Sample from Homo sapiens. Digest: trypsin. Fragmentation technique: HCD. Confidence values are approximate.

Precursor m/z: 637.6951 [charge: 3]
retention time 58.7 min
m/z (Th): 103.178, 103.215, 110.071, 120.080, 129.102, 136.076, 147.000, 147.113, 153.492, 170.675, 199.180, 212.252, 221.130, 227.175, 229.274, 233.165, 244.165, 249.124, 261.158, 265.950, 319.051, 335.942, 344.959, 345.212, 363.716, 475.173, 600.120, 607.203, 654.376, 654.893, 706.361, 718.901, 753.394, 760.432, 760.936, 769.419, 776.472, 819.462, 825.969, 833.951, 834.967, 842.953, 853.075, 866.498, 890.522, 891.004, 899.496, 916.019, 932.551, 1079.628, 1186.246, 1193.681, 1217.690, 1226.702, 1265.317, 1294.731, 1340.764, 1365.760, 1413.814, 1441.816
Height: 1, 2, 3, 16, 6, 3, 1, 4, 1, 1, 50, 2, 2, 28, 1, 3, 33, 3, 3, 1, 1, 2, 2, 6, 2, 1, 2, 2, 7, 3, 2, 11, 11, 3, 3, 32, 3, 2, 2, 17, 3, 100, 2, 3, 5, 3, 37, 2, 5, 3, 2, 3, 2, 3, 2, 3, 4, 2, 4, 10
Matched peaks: 147.113 [y1+ +K], 244.165 [y2+ +P], 345.212 [y3+ +T], 753.394 [y6+ +FFN], 654.376 [y11++], 718.901 [y12++ +E], 769.419 [y13++ +T], 842.953 [y14++ +F], 899.496 [y15++ +L], 227.175 [b2+ +IL], 129.102 [y1-H2O+], 833.951 [y14-H2O++], 199.180 [a2+], 221.130 [int(FT-CO)], 233.165 [int(LF-CO)], 249.124 [int(FT)], 261.158 [int(LF)], 120.080 [imm F]
Matches:
1. ILFTEATRILFFNTPK (prob. 99%)
Mods: none
Elemental formula: C92H143N21O23
Precursor mass error: -1.6 ppm
Matched intensity: 78%
Bond coverage: 9 of 15
Protein: 26S proteasome non-ATPase regulatory subunit 8 (PSMD8, P48556)
Location: 282-297
Taxon: Homo sapiens
Stretches of unproven order: A6-L10, F11-N13